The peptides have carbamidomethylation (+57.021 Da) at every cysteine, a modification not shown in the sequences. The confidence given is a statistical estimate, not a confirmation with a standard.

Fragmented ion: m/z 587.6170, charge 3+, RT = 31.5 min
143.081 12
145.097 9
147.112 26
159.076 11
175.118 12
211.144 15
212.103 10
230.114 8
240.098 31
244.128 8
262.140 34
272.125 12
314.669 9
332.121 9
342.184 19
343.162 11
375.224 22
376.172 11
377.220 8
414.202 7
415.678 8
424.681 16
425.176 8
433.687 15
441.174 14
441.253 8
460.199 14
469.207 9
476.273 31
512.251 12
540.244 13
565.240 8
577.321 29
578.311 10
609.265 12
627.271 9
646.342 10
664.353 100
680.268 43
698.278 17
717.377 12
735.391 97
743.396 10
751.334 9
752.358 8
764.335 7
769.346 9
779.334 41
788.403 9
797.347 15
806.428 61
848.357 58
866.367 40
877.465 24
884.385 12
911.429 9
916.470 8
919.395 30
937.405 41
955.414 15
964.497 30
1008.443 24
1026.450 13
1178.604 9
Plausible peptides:
#1 EQSTHDVSAAASTTIDK 99%
Mods: none; Formula: C71H117N21O31; Explained intensity: 70%; Bonds covered: 12 of 16; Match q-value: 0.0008; Protein match: Neurocan core protein (NCAN, A0A6J2C5Y8); Organism: Zalophus californianus; Precursor neutral mass: 1759.829 Da; Residues whose order the peaks leave open: E1-H5
Fragment annotation:
* 664.35 = y6
* 735.39 = y7
* 806.43 = y8
* 680.27 = b6-H2O
* 937.41 = b9-H2O
* 779.33 = b7-H2O
* 866.37 = b8-H2O
* 262.14 = y2
* 240.10 = b2-H2O
* 476.27 = y4
* 964.50 = y10
* 577.32 = y5
* 147.11 = y1
* 877.47 = y9
* 1008.44 = b10-H2O
* 375.22 = y3
* 698.28 = b6
* 797.35 = b7
* 433.69 = b8-H2O++
* 955.41 = b9
* 441.17 = STHD internal
* 1026.45 = b10
* 540.24 = b11-H2O++
* 884.39 = b8
* 717.38 = y7-H2O
* 143.08 = AA internal
* 159.08 = SA internal
* 646.34 = y6-H2O
* 1178.60 = y12
* 469.21 = b9-H2O++
* 769.35 = a7
* 244.13 = y2-H2O
* 565.24 = b5-H2O
* 230.11 = a2

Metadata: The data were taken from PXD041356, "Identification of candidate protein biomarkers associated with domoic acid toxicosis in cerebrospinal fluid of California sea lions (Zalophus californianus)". Biological source: Zalophus californianus. The sample: material: cerebrospinal fluid; setting: stranded animals in rehabilitation, collected post-mortem. The peptides result from digestion with trypsin. The instrument was Orbitrap Fusion Lumos.